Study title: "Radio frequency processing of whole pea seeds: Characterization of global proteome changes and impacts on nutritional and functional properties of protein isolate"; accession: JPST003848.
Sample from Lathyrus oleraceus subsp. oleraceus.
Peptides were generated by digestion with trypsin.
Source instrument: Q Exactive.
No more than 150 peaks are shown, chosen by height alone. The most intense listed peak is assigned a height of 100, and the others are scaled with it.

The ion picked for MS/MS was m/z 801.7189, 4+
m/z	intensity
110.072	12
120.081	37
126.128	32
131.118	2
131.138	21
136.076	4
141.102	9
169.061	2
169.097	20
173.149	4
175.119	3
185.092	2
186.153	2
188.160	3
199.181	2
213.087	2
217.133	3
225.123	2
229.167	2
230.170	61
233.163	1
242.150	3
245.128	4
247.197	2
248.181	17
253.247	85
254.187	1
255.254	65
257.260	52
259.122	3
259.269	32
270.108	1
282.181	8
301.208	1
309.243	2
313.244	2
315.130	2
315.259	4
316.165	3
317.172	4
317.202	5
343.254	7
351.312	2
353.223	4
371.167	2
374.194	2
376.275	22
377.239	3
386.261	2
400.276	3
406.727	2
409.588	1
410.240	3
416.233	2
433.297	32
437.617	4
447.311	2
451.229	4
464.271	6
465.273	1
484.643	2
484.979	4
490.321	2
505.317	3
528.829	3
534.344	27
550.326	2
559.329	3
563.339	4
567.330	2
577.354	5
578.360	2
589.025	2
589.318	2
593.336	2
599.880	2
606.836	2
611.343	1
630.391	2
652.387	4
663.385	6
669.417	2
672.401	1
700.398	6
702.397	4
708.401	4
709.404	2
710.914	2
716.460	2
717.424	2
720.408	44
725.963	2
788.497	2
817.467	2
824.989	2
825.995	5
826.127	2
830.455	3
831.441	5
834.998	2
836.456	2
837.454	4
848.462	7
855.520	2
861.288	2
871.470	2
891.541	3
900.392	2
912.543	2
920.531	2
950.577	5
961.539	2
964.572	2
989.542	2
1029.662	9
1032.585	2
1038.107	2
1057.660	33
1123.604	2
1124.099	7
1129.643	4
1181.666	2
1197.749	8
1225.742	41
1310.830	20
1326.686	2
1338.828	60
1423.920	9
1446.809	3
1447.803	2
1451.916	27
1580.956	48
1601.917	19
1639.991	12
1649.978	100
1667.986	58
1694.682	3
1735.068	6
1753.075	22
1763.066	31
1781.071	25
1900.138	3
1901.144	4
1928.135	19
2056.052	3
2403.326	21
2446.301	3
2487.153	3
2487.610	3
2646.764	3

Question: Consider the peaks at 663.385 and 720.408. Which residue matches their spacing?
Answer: Peak-to-peak difference 57.023; matches glycine (G), residue mass 57.021.

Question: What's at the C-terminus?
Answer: K (lysine).

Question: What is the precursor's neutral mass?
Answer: The expression (m/z − 1.00728) × 4 evaluates to 3202.846 Da.

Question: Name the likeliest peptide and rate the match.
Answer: (tmt)-LGYHK(tmt)PALIESLFFPALQGETGK(tmt) (confidence 99%)

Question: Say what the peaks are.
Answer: 1649.98 -> b11-H2O | 230.17 -> intact tag | 1338.83 -> b8 | 1667.99 -> b11 | 1580.96 -> b10 | 720.41 -> y5 | 1225.74 -> b7 | 120.08 -> imm. F | 1057.66 -> b5 | 433.30 -> y2 | 126.13 -> tag reporter | 1763.07 -> b12-H2O | 1451.92 -> b9 | 534.34 -> y3 | 1781.07 -> b12 | 1753.08 -> a12 | 376.28 -> y1 | 131.14 -> tag reporter | 1310.83 -> a8 | 169.10 -> int(PA) | 1928.14 -> b13 | 1639.99 -> a11 | 110.07 -> imm. H | 1423.92 -> a9 | 1029.66 -> a5 | 141.10 -> int(PA-CO) | 282.18 -> int(PAL) | 1197.75 -> a7 | 343.25 -> b1 | 848.46 -> y6 | 663.39 -> y4 | 700.40 -> b4 | 831.44 -> y6-NH3 | 245.13 -> int(FP) | 136.08 -> imm. Y | 702.40 -> y5-H2O | 353.22 -> b5+++ | 1129.64 -> y9 | 1901.14 -> a13 isotope | 315.26 -> a1 | 563.34 -> b3 | 830.46 -> y6-H2O | 410.24 -> int(PALQ) | 242.15 -> int(LQ) | 400.28 -> b2 | 316.17 -> int(FPA) | 1900.14 -> a13 | 217.13 -> int(FP-CO) | 1032.59 -> y8 | 1038.11 -> b14++ | 964.57 -> b13++ | 315.13 -> int(QGE) | 484.64 -> b9+++ | 672.40 -> a4 | 611.34 -> int(PALIES)

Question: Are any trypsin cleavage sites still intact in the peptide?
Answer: Missed sites: 0.

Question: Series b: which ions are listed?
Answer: b1, b2, b3, b4, b5, b7, b8, b9, b10, b11, b12, b13 and b14.